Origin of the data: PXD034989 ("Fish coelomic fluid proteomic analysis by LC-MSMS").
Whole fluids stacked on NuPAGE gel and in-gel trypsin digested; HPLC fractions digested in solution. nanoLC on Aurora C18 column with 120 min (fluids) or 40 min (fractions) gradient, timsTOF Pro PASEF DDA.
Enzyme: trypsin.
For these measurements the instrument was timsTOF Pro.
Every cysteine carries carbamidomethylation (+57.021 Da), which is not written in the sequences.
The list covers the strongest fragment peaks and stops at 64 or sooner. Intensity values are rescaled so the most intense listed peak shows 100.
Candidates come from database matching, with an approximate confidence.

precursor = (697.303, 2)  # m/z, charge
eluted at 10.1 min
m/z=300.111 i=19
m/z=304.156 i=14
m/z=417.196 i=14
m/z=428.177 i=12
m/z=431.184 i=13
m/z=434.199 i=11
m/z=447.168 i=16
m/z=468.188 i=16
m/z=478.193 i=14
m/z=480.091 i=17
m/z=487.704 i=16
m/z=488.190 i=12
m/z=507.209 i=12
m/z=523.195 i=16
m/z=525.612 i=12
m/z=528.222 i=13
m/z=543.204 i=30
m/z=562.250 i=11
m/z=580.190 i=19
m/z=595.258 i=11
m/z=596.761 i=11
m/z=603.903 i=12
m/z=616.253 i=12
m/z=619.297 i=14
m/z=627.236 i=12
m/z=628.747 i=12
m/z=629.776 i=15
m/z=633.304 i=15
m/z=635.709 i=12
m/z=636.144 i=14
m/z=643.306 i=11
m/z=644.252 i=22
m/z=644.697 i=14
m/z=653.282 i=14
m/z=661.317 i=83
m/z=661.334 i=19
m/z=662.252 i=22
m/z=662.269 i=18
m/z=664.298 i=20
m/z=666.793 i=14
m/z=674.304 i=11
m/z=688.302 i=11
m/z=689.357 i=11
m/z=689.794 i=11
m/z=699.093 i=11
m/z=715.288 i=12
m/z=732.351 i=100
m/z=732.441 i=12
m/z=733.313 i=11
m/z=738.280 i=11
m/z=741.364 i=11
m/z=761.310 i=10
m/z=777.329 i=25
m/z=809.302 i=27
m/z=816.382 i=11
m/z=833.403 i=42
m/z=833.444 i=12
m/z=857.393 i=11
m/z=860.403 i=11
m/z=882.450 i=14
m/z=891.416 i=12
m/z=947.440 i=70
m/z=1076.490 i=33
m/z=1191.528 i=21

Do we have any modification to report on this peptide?
No modification to report.

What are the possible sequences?
#1 TTDENTAVEEER [0.99]

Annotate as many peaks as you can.
ion	m/z
y6	732.351
y5	661.317
y8	947.440
y7	833.403
y9	1076.490
b5-18	543.204
b6-18	644.252
y10	1191.528
b6	662.269
b4	447.168
y7^2	417.196
y2	304.156
b7-18	715.288
y4	562.250
p-18^2	688.302
y7-17	816.382
b7	733.313
y5-18	643.306

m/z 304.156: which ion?
The peak at m/z 304.156 is assigned to y2, which represents the last 2 residues (ER), charge 1+.

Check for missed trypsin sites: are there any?
It has none.

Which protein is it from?
Selenoprotein P N-terminal domain-containing protein (A0A8C1MSQ3, Cyprinus carpio), residues 93 to 104 (not unique: other genes encoding it, 2).